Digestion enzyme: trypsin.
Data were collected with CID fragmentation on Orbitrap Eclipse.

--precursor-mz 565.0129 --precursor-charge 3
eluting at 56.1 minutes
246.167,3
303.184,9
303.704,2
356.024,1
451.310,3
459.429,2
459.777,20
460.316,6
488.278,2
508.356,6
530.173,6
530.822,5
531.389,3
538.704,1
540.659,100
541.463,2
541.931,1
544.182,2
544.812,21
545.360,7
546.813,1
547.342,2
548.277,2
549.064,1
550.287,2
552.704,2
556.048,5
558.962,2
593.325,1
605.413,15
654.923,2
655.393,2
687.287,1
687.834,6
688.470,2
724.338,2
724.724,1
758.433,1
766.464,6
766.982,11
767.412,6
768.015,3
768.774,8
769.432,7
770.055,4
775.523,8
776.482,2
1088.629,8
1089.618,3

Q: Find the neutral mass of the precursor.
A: That works out to 1692.017 Da: (m/z − 1.00728) × 3.

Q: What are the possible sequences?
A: [+304.2071]-RIAGTDGLPGK[+304.2071]
Certainty: confident

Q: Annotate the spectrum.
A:
y2-NH3²⁺: 246.17
y1: 451.31
b6²⁺: 459.78
b7²⁺: 488.28
y2: 508.36
b8²⁺: 544.81
y3: 605.41
y5: 775.52
b8: 1088.63
b8 13C: 1089.62

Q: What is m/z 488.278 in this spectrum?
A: Assignment for m/z 488.278: b7²⁺, i.e. the first 7 residues (RIAGTDG), charge 2+.

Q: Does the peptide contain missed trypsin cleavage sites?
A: Missed sites: 1, after R1.

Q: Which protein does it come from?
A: Peptidase S45, penicillin amidase (KY5_0653c, A0A291Q1Q8), residues 562 to 572.

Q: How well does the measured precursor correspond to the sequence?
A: A theoretical m/z of 565.0133 puts the error at -0.6 ppm.